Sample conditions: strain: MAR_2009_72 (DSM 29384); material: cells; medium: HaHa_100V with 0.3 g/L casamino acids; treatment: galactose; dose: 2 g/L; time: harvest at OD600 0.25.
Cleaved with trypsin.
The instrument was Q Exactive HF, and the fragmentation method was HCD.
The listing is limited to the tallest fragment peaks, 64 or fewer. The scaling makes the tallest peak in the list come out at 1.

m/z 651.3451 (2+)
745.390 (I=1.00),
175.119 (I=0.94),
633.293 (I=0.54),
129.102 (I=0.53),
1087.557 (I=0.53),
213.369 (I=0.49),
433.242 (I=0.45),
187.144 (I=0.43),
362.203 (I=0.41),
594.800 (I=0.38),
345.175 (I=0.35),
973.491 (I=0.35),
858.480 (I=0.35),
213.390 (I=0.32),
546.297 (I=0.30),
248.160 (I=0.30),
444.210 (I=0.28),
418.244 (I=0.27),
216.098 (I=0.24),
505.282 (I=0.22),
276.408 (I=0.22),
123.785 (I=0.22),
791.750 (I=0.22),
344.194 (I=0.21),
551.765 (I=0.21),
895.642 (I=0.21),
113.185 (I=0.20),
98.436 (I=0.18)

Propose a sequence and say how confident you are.
LTNDLAQQKDR
How sure: almost certain

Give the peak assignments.
y1 at 175.119, a2 at 187.144, internal TN at 216.098, y3 at 418.244, b4 at 444.210, y4 at 546.297, y10++ at 594.800, y6 at 745.390, y7 at 858.480, y8 at 973.491, y9 at 1087.557

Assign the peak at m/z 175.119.
For m/z 175.119, the assignment is y1: the last residue (R), charge 1+.

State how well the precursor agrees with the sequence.
We calculate m/z 651.3440, so the error is +1.6 ppm.

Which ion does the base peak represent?
At m/z 745.390: y6, corresponding to the last 6 residues (AQQKDR), charge 1+.